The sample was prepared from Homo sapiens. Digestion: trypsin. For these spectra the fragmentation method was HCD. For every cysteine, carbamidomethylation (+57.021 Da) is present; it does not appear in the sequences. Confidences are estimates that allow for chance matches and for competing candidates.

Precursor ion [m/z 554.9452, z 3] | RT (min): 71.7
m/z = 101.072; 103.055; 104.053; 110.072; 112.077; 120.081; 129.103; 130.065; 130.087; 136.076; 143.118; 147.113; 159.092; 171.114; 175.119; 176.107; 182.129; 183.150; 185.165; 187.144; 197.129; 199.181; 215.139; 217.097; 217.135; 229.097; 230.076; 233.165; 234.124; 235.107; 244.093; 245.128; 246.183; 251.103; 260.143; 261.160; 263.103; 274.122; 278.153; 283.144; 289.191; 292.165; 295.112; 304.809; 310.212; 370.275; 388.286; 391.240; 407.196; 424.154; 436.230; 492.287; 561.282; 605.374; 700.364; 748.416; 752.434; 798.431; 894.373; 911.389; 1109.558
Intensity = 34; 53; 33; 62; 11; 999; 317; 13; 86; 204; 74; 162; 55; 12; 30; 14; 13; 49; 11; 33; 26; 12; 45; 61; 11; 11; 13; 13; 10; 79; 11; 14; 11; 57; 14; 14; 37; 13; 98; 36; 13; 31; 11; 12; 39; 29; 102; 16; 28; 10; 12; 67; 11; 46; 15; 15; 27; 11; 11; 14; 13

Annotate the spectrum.
| m/z | ion |
|---|---|
| 147.113 | y1 +K |
| 278.153 | y2 +M |
| 391.240 | y3 +L |
| 492.287 | y4 +T |
| 605.374 | y5 +L |
| 752.434 | y6 +F |
| 1109.558 | y9 +DQN |
| 263.103 | b2 +FD |
| 911.389 | b7 |
| 129.103 | y1-H2O |
| 130.087 | y1-NH3 |
| 260.143 | y2-H2O |
| 894.373 | b7-NH3 |
| 235.107 | a2 |
| 187.144 | LT-CO internal |
| 197.129 | LT-H2O internal |
| 215.139 | LT internal |
| 233.165 | FL-CO internal |
| 244.093 | DQ internal |
| 261.160 | FL internal |
| 292.165 | YK internal |
| 101.072 | Imm-Q |
| 104.053 | Imm-M |
| 120.081 | Imm-F |
| 136.076 | Imm-Y |

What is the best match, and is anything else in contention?
FDYKDQNFLTLMK - 0.99